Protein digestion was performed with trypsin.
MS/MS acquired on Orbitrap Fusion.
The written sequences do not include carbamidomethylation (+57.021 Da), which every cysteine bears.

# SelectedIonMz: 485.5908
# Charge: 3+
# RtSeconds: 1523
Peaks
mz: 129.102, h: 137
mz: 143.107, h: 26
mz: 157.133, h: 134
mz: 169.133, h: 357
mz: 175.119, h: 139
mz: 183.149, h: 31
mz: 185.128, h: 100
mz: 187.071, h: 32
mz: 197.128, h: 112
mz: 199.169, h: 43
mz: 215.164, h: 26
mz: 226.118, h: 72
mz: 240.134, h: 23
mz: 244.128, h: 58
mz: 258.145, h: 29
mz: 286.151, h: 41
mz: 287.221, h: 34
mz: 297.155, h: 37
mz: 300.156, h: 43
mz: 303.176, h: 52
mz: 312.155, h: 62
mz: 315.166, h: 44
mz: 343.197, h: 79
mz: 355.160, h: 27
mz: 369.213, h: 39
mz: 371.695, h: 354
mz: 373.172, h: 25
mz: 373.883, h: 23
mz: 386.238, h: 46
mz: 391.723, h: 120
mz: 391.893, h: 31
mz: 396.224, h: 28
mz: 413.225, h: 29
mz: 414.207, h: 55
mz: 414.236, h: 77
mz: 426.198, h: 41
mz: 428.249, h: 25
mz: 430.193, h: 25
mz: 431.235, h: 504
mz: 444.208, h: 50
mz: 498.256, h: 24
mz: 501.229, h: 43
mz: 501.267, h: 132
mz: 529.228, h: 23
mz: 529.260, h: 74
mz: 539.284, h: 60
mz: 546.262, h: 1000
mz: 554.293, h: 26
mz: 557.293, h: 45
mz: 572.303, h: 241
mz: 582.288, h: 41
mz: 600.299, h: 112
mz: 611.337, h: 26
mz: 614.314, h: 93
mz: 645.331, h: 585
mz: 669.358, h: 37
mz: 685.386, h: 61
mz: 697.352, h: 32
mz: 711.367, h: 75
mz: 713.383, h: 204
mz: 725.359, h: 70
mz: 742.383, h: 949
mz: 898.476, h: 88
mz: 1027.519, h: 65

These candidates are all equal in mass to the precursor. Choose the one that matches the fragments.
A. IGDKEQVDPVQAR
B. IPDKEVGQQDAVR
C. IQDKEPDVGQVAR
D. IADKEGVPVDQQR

The answer is IADKEGVPVDQQR, option D. b and y ions that find a matching peak: 2 for A, 2 for B, 3 for C and 15 for D.

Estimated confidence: 0.99
Peak identities: [(157.133, "a2"), (169.133, "internal VP-CO"), (175.119, "y1"), (185.128, "b2"), (187.071, "internal AD"), (197.128, "internal VP"), (240.134, "internal KE-H2O"), (244.128, "internal DK"), (258.145, "internal KE"), (286.151, "y2-NH3"), (300.156, "b3"), (303.176, "y2"), (312.155, "internal PVD"), (315.166, "internal ADK"), (355.160, "internal DKE-H2O"), (371.695, "y6(2+)"), (373.172, "internal DKE"), (413.225, "y3-H2O"), (414.207, "y3-NH3"), (414.236, "internal KEGV"), (428.249, "b4"), (430.193, "internal DKEG"), (431.235, "y3"), (444.208, "internal ADKE"), (539.284, "b5-H2O"), (546.262, "y4"), (557.293, "b5"), (614.314, "b6"), (645.331, "y5"), (685.386, "a7"), (713.383, "b7"), (725.359, "y6-NH3"), (742.383, "y6"), (898.476, "y8"), (1027.519, "y9")]